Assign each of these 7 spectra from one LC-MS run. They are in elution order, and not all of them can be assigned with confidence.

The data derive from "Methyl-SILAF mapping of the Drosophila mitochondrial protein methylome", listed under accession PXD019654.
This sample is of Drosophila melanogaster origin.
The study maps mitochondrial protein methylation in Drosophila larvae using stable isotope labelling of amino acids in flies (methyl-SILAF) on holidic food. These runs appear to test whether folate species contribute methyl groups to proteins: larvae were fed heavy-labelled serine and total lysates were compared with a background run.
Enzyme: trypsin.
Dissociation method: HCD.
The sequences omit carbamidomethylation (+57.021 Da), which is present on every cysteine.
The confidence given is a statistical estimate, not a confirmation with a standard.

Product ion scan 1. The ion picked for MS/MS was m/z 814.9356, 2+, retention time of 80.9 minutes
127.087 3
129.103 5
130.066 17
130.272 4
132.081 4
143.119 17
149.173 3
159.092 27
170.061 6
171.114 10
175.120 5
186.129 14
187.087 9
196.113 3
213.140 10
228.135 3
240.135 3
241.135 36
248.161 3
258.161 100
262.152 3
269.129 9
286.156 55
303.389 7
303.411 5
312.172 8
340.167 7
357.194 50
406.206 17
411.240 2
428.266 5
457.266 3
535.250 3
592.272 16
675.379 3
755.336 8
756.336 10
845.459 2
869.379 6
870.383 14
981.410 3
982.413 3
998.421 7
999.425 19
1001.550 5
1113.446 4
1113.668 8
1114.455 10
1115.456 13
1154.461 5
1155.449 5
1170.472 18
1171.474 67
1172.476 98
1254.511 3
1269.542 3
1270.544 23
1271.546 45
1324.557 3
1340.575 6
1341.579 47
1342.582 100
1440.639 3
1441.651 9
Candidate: unknown
Part of the spectrum fits: WVAVGDENYGEGSSR, charge 2, m/z 813.37; its peaks: 175.12 [y1], 262.15 [y2], 286.16 [b2], 357.19 [b3], 406.21 [y4], 535.25 [y5], 592.27 [y6], 755.34 [y7], 869.38 [y8], 998.42 [y9], 1113.45 [y10], 1170.47 [y11], 1269.54 [y12], 1340.58 [y13]

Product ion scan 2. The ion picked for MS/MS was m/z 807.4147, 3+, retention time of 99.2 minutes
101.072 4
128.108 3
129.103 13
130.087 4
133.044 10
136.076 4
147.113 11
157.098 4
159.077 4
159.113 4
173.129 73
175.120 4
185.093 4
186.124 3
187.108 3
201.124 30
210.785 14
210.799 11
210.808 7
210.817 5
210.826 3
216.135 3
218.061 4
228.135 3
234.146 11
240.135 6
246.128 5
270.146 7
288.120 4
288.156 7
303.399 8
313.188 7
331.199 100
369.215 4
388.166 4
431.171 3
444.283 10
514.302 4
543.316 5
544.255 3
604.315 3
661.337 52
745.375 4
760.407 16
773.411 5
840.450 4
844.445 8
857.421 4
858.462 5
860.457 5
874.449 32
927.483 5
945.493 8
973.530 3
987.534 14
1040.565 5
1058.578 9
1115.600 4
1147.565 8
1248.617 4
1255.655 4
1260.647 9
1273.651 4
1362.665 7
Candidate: TVSVEKEATLGGTCLNVGCIPSK
Estimated probability: 0.99
Alternatives: -
PTMs: only the fixed ones
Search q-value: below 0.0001
Explained peaks: 147.11 [y1 +K], 234.15 [y2 +S], 331.20 [y3 +P], 444.28 [y4 +I], 604.32 [y5 +C], 661.34 [y6 +G], 760.41 [y7 +V], 874.45 [y8 +N], 987.53 [y9 +L], 1147.57 [y10 +C], 1248.62 [y11 +T], 1362.67 [y13 +GG], 201.12 [b2 +TV], 288.16 [b3 +S], 773.41 [b7], 844.45 [b8 +A], 945.49 [b9 +T], 1058.58 [b10 +L], 1115.60 [b11 +G], 129.10 [y1-18], 130.09 [y1-17], 216.14 [y2-18], 313.19 [y3-18], 157.10 [y3-18^2], 857.42 [y8-17], 270.15 [b3-18], 369.22 [b4-18], 927.48 [b9-18], 1040.57 [b10-18], 1255.66 [b13-18], 173.13 [a2], 159.08 [GT internal], 159.11 [VS-28 internal], 185.09 [PS internal], 187.11 [VS internal], 218.06 [GC internal], 228.14 [LN internal], 388.17 [CLN internal], 431.17 [NVGC internal], 133.04 [imm C(cam)]

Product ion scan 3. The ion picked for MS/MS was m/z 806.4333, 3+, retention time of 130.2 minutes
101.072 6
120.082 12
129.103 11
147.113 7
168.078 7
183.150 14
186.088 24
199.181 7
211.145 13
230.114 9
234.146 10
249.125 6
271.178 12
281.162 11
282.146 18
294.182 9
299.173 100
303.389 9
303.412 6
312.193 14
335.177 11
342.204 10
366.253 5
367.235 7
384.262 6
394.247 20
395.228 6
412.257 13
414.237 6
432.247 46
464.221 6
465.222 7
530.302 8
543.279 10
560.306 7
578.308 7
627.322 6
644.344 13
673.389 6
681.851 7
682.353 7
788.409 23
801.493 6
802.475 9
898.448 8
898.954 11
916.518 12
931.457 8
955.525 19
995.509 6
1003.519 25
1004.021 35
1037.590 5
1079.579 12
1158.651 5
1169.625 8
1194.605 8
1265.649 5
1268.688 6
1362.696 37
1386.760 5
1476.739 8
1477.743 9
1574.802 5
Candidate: QGLLPLTFANPADYDKIQPTSK
Estimated probability: 0.99
Alternatives: -
PTMs: none
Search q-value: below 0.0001
Explained peaks: 147.11 [y1 +K], 234.15 [y2 +S], 432.25 [y4 +PT], 560.31 [y5 +Q], 673.39 [y6 +I], 801.49 [y7 +K], 916.52 [y8 +D], 1079.58 [y9 +Y], 1194.61 [y10 +D], 1265.65 [y11 +A], 1362.70 [y12 +P], 681.85 [y12^2], 1476.74 [y13 +N], 898.45 [y16^2 +TFA], 1003.52 [y18^2 +PL], 186.09 [b2 +QG], 299.17 [b3 +L], 412.26 [b4 +L], 129.10 [y1-18], 414.24 [y4-18], 543.28 [y5-17], 168.08 [b2-18], 281.16 [b3-18], 282.15 [b3-17], 394.25 [b4-18], 395.23 [b4-17], 1037.59 [b10-18], 101.07 [a1], 271.18 [a3], 384.26 [a4], 183.15 [LP-28 internal], 211.15 [LP internal], 249.13 [TF internal], 294.18 [PLT-18 internal], 312.19 [PLT internal], 530.30 [PLTFA internal], 644.34 [PLTFAN internal], 120.08 [imm F], 682.35 [y12^2 iso1], 898.95 [y16^2 iso1], 1004.02 [y18^2 iso1], 1477.74 [y13 iso1]

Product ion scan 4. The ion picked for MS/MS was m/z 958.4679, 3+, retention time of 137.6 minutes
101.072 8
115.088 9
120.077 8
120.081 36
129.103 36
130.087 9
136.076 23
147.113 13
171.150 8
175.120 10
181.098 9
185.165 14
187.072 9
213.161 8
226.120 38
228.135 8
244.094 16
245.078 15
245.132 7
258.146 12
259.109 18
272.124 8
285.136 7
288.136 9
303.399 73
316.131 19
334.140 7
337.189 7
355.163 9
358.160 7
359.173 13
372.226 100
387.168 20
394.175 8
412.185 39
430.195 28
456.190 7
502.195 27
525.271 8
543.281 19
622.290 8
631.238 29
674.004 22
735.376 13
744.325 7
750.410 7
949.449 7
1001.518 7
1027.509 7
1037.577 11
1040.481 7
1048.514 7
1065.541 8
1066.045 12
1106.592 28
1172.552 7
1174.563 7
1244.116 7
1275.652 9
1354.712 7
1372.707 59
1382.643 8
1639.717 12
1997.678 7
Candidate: [Gln->pyro-Glu]-QFGADEIEVFHGYYKPTEFFIPQK
Estimated probability: 0.90
Alternatives: -
PTMs: cyclisation to pyroglutamate on the N-terminus
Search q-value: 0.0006
Explained peaks: 147.11 [y1 +K], 372.23 [y3 +PQ], 1106.59 [y9], 1065.54 [y17^2], 1244.12 [y20^2 +DEI], 259.11 [b2 +[Gln->pyro-Glu]-QF], 316.13 [b3 +G], 387.17 [b4 +A], 502.20 [b5 +D], 631.24 [b6 +E], 744.33 [b7 +I], 1639.72 [b14], 129.10 [y1-18], 130.09 [y1-17], 258.15 [y2-17], 288.14 [a3], 359.17 [a4], 244.09 [GAD internal], 358.16 [DEI internal], 622.29 [PTEFF internal], 735.38 [PTEFFI internal], 101.07 [imm Q], 120.08 [imm F], 136.08 [imm Y], 1066.05 [y17^2 iso1]

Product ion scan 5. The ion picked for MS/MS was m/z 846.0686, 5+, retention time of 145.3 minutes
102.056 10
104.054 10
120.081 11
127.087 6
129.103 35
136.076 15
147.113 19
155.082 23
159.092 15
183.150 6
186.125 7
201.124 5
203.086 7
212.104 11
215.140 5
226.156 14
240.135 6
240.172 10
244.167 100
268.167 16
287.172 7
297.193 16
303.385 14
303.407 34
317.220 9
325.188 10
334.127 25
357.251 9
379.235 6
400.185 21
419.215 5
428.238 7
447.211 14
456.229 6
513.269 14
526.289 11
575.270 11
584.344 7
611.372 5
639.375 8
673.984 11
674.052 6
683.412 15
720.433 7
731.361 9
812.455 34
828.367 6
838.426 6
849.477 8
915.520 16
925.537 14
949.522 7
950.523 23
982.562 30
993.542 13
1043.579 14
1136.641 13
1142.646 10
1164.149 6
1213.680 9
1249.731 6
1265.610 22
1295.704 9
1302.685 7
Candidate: TGKPLSVELGPGIMGSIFDGIQRPLKDINELTESIYIPK
Estimated probability: 0.90
Alternatives: -
PTMs: none
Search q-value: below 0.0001
Explained peaks: 147.11 [y1 +K], 244.17 [y2 +P], 357.25 [y3 +I], 720.43 [y6 +SIY], 849.48 [y7 +E], 950.52 [y8 +T], 1164.15 [y20^2], 949.52 [y25^3], 287.17 [b3 +TGK], 584.34 [b6 +PLS], 683.41 [b7 +V], 812.46 [b8 +E], 925.54 [b9 +L], 982.56 [b10 +G], 1136.64 [b12 +PG], 1249.73 [b13 +I], 129.10 [y1-18], 226.16 [y2-18], 212.10 [GPG internal], 268.17 [LGP internal], 325.19 [LGPG internal], 456.23 [PGIMG internal], 526.29 [PLSVE internal], 639.38 [PLSVEL internal], 102.06 [imm E], 104.05 [imm M], 120.08 [imm F], 136.08 [imm Y]

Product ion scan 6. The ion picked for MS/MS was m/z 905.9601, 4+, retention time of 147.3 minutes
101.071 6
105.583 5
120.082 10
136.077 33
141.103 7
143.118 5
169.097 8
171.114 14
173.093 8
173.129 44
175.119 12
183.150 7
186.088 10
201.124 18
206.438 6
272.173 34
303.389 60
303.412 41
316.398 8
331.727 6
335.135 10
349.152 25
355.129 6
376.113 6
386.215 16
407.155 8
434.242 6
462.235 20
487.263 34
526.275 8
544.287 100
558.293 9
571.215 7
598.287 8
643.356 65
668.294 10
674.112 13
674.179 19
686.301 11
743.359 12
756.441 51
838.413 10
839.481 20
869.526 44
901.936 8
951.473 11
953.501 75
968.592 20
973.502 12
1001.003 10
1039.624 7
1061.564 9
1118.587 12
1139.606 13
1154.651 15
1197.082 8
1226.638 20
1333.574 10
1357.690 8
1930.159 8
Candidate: AVMLGAQSLMLGYADVVVAGGMESMSNVPYYLKR
Estimated probability: 0.60
Alternatives: something else 0.40
Explained peaks: 175.12 [y1 +R], 839.48 [y6], 1357.69 [y11], 901.94 [y16^2], 951.47 [y17^2 +V], 1001.00 [y18^2 +V], 171.11 [b2 +AV], 143.12 [a2], 101.07 [imm Q], 136.08 [imm Y]

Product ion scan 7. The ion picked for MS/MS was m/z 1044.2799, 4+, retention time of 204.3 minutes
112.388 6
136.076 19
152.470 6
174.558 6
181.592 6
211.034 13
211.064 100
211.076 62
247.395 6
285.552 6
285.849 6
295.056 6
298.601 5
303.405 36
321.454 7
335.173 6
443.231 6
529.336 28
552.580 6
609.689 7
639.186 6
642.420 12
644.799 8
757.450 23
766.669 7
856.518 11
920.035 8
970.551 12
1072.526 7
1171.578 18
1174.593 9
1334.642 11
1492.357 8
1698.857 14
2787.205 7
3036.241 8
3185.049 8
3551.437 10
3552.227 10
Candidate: LADLMERDQVYLASLETLDNGKPYSMSYNVDLPTAIK
Estimated probability: 0.90
Alternatives: -
PTMs: none
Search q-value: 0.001
Explained peaks: 529.34 [y5], 642.42 [y6 +L], 757.45 [y7 +D], 856.52 [y8 +V], 970.55 [y9 +N], 1698.86 [y15], 1072.53 [b9], 1171.58 [b10 +V], 1334.64 [b11 +Y], 1174.59 [b21^2], 136.08 [imm Y]